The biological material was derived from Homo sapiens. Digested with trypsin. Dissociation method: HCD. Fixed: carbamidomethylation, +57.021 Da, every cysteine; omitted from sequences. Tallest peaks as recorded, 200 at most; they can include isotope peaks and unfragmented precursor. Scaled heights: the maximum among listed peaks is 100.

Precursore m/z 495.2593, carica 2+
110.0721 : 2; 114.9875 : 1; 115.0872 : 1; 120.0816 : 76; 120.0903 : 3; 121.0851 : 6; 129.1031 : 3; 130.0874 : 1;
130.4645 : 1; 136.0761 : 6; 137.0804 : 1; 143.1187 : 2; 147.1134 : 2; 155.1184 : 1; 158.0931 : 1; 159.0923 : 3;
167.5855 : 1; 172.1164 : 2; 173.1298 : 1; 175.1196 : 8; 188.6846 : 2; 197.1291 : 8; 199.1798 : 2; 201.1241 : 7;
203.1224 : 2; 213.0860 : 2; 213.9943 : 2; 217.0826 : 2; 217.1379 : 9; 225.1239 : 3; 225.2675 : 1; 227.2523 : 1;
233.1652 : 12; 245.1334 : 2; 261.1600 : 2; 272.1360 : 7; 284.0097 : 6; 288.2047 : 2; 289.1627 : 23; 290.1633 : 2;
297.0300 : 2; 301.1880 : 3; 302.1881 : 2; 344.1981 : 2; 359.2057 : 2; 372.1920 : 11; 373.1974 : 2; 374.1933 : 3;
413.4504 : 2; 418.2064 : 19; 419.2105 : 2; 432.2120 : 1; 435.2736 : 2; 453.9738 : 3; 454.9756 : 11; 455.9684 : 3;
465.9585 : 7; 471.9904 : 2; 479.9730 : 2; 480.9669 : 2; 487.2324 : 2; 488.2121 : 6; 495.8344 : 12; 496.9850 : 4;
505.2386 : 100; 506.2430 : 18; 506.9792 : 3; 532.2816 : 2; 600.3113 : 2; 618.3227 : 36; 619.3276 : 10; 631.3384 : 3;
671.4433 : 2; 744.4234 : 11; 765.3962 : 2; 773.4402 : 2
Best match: [Gln->pyro-Glu]-QLFLSENR
Est. probability: 99%
PTMs: cyclisation to pyroglutamate on the N-terminus
Molecular formula: C44H68N12O14
Monoisotopic mass: 988.4978 Da
Precursor error: +6.3 ppm
Intensity explained: 72%
Backbone bonds with an ion: 6 of 7
From protein: Peptide-N(4)-(N-acetyl-beta-glucosaminyl)asparagine amidase (NGLY1, Q96IV0)
Organism: Homo sapiens
Residues whose order the peaks leave open: Q1-L2
Fragment matches: y1 (175.12) | y2 (289.16) | y3 (418.21) | y4 (505.24) | y5 (618.32) | y6 (765.40) | b2 (225.12) | b3 (372.19) | y1-NH3 (158.09) | y2-NH3 (272.14) | y4-H2O (487.23) | y4-NH3 (488.21) | y5-H2O (600.31) | y6-H2O(2+) (374.19) | a2 (197.13) | a3 (344.20) | internal LS-CO (173.13) | internal LS (201.12) | internal SE (217.08) | internal LF-CO (233.17) | internal LF (261.16) | immonium F (120.08) | immonium F+i (121.09) | y2+i (290.16) | b3+i (373.20) | y3+i (419.21) | y4+i (506.24) | y5+i (619.33)